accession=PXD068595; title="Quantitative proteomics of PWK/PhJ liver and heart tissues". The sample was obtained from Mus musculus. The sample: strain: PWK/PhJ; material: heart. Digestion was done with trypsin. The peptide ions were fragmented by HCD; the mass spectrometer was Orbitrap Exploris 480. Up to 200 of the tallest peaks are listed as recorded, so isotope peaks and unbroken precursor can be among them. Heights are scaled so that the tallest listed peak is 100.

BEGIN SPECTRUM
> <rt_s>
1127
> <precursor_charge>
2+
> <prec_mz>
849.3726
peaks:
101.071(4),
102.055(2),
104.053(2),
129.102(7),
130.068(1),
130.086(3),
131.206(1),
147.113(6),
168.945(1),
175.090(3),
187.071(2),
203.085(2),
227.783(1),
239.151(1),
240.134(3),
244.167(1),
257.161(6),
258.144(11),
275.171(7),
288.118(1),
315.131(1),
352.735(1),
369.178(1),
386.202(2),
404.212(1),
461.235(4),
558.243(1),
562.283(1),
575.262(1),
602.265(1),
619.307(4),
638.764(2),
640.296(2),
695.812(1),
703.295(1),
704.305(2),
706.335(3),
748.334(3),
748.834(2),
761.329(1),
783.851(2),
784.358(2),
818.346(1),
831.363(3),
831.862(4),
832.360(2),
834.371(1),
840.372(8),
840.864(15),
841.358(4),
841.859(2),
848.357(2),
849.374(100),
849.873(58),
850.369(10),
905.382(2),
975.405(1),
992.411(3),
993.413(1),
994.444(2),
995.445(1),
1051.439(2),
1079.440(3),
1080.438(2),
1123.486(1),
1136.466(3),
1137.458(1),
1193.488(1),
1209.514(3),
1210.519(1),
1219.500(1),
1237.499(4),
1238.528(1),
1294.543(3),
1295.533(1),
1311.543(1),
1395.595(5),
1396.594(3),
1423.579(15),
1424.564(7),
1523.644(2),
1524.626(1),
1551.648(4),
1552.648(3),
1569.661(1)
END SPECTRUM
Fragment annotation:
mz,ion
147.113,y1+
275.171,y2+
404.212,y3+
461.235,y4+
562.283,y5+
619.307,y6+
706.335,y7+
994.444,y11+
1123.486,y12+
640.296,y13++
748.334,y15++
783.851,y16++
203.085,b2+
575.262,b5+
704.305,b6+
761.329,b7+
905.382,b9+
992.411,b10+
1079.440,b11+
1136.466,b12+
1237.499,b13+
1294.543,b14+
1423.579,b15+
1551.648,b16+
129.102,y1-H2O+
130.086,y1-NH3+
257.161,y2-H2O+
258.144,y2-NH3+
386.202,y3-H2O+
695.812,y14-H2O++
558.243,b5-NH3+
1219.500,b13-H2O+
638.764,b14-H2O++
703.295,b15-H2O++
175.090,a2+
1209.514,a13+
1523.644,a16+
840.372,precursor-H2O++
840.864,precursor-NH3++
849.374,precursor++
187.071,int EG
288.118,int ASE
315.131,int GEQ
101.071,imm(Q)
102.055,imm(E)
104.053,imm(M)
748.834,y15++ isotope
784.358,y16++ isotope
841.358,precursor-NH3++ isotope
841.859,precursor-NH3++ 2nd isotope
849.873,precursor++ isotope
850.369,precursor++ 2nd isotope
993.413,b10+ isotope
995.445,y11+ isotope
1080.438,b11+ isotope
1210.519,a13+ isotope
1552.648,b16+ isotope
Ranking:
* MASEREGSGSSGTGEQK | 99%
Mods: none
Calculated mass: 1696.7322 Da
Share of listed intensity explained: 87%
Backbone bonds with an ion: 14 of 16
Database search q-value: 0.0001
From protein: Stress-70 protein, mitochondrial (Hspa9, P38647)
Organism: Mus musculus
Precursor neutral mass: 1696.731 Da